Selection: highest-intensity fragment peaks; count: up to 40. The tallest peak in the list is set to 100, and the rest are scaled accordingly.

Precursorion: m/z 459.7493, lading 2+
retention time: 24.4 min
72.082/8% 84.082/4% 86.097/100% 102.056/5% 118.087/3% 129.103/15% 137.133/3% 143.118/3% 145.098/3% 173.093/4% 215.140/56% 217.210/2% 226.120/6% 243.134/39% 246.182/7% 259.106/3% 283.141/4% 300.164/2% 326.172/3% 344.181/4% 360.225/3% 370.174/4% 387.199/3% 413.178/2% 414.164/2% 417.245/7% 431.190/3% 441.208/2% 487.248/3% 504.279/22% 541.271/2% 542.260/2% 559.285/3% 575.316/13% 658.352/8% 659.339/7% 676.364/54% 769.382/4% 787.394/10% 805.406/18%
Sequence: IETASGNKV - firm
Elemental formula: C38H67N11O15
Calculated monoisotopic mass: 917.4818 Da
Cleavages seen: 8 of 8
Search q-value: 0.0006
From protein: Dynactin subunit 5 (DCTN5, Q9BTE1)
Organism: Homo sapiens
Neutral mass: 917.484 Da
Order not shown by the fragments: none
Peak annotations: 118.087 -> y1 | 246.182 -> y2 | 360.225 -> y3 | 417.245 -> y4 | 504.279 -> y5 | 575.316 -> y6 | 676.364 -> y7 | 805.406 -> y8 | 243.134 -> b2 | 344.181 -> b3 | 487.248 -> y5-NH3 | 658.352 -> y7-H2O | 659.339 -> y7-NH3 | 787.394 -> y8-H2O | 326.172 -> b3-H2O | 215.140 -> a2 | 145.098 -> int. TA-CO | 173.093 -> int. TA | 259.106 -> int. SGN | 387.199 -> int. SGNK | 72.082 -> immonium V | 84.082 -> immonium K-NH3 | 86.097 -> immonium L/I | 102.056 -> immonium E

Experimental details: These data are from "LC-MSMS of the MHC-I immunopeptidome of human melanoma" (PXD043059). In terms of species, the sample is from Homo sapiens. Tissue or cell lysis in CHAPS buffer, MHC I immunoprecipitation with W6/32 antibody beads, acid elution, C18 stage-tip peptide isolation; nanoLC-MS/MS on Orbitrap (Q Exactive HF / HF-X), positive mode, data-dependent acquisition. Recorded for this sample: extract: MHC class I immunoprecipitated peptides. These are peptides measured without any protease digest.